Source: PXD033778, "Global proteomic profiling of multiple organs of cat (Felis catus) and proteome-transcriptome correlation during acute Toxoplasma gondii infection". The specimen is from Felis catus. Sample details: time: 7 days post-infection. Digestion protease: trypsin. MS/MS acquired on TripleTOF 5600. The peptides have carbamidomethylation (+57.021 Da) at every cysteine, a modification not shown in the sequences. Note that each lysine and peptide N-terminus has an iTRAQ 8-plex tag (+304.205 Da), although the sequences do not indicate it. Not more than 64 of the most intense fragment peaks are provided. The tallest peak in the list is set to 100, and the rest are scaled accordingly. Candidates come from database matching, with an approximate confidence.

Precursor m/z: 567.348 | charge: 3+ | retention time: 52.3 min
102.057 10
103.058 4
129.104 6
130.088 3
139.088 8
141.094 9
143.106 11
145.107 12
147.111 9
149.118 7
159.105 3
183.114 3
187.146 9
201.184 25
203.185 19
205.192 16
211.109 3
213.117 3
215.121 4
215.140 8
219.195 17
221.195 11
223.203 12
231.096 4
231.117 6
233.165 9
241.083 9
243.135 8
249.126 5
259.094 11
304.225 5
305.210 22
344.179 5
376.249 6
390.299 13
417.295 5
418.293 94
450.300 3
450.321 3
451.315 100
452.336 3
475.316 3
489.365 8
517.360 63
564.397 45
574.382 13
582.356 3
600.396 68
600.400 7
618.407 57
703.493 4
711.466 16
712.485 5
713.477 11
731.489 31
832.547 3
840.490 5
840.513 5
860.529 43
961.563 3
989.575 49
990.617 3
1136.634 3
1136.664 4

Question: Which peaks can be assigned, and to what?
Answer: y1 451.315, y2 564.397, y3 711.466, y4 840.513, b1 418.293, b2 517.360, b3 618.407, b4 731.489, b5 860.529, b6 989.575, b7 1136.634, b3-18 600.400, b4-18 713.477, a1 390.299, a2 489.365, a4 703.493, internal TLE 344.179, intact tag 305.210

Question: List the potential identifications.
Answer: LVTLEEFLK
Posterior probability: 0.99
Other contenders: none